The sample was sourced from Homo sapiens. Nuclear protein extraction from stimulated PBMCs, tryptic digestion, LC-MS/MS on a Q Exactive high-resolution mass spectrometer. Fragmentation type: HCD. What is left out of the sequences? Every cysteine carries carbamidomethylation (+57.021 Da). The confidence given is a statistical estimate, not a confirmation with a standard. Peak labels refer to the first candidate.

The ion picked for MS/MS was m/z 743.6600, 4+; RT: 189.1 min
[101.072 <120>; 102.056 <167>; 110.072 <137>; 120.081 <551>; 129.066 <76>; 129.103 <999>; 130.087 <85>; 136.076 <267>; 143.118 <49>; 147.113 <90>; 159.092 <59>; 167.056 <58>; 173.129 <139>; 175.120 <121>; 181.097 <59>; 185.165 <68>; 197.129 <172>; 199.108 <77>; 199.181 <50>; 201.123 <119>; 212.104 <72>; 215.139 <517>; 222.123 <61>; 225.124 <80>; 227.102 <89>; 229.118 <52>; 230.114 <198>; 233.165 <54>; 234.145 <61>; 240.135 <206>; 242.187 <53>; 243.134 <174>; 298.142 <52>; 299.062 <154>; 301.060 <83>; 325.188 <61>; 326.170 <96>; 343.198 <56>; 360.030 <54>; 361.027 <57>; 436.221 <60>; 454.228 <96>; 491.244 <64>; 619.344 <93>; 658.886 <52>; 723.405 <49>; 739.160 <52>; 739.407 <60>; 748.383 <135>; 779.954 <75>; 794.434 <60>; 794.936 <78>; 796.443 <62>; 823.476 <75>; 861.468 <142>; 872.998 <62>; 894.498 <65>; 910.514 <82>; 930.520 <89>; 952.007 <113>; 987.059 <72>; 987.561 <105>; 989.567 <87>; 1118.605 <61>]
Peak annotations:
101.072 Q immonium
102.056 a1
129.103 y1-H2O
130.087 y1-NH3
147.113 y1
215.139 a2
225.124 b2-H2O
234.145 y2
243.134 b2
325.188 internal-LTQ-H2O
326.170 b3-H2O
343.198 internal-LTQ
454.228 b4-H2O
491.244 y4
619.344 y5
739.160 parent-H2O++++
739.407 parent-NH3++++
748.383 y6
794.434 y13++
794.936 y13++ 13C
796.443 y20+++
861.468 y7
894.498 y15++
910.514 y23+++
952.007 y16++
989.567 y8
1118.605 y9
Peptide: ELTQIKQ[+0.9840]KVDSLLENLEKIEKEQSK (prob. 70%) or ELTQIKQKVDSLLENLEKIEKEQSK picked at isotope +1 (prob. 15%) or ELTQ[+0.9840]IKQKVDSLLENLEKIEKEQSK (prob. 10%)
Neutral mass: 2970.611 Da